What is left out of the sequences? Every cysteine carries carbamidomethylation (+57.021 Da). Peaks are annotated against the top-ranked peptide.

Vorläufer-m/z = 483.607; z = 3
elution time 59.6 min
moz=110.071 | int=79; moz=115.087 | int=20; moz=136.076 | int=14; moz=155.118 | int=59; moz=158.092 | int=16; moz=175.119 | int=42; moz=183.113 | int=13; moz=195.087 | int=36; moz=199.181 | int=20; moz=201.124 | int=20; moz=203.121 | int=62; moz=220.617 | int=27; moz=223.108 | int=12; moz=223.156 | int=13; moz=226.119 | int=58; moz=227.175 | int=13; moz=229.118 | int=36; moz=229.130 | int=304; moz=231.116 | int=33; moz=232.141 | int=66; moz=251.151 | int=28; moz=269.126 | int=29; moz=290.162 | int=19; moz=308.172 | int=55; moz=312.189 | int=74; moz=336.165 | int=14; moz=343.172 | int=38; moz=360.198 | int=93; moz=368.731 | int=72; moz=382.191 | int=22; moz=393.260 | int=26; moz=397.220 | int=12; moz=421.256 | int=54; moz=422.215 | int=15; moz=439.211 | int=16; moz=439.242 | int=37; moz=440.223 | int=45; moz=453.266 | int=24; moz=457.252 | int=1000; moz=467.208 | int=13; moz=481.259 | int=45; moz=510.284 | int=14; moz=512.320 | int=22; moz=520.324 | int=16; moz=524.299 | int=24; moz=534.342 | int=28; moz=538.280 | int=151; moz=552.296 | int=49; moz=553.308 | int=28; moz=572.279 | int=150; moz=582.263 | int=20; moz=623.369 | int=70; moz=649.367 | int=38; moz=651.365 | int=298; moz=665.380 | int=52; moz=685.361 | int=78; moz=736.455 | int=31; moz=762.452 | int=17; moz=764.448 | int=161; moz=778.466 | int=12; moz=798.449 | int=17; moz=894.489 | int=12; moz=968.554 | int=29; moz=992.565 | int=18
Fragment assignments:
110.071	immonium H
158.092	y(1)-NH3
175.119	y(1)
195.087	int(HG)
199.181	int(LI-CO)
201.124	int(LD-CO)
203.121	a(2)
220.617	y(4)-NH3++
223.156	int(IH-CO)
226.119	int(PQ)
227.175	int(LI)
229.118	int(LD)
229.130	y(4)++
231.116	b(2)
232.141	y(2)
251.151	int(IH)
308.172	int(IHG)
343.172	y(3)-NH3
360.198	y(3)
382.191	int(MIH)
421.256	int(IHGL)
439.211	int(MIHG)
439.242	y(4)-H2O
440.223	y(4)-NH3
453.266	a(4)
457.252	y(4)
481.259	b(4)
510.284	a(5)
538.280	b(5)
553.308	y(10)++
572.279	y(5)
623.369	a(6)
651.365	b(6)
685.361	y(6)
736.455	a(7)
764.448	b(7)
798.449	y(7)
968.554	y(9)
992.565	b(9)
ID: VMIHGLILDPQGR (confidence 99%)
Molecular formula: C64H109N19O17S
Monoisotopic mass: 1447.7970 Da
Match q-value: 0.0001
From protein: Valine--tRNA ligase (valS, A0A857DKL6)
Observed mass: 1447.799 Da

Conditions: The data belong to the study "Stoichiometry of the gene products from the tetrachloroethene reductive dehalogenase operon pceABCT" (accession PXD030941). The sample is from Dehalobacter restrictus. Proteins were digested with trypsin. MS2 spectra: HCD, acquired on Orbitrap Exploris 480.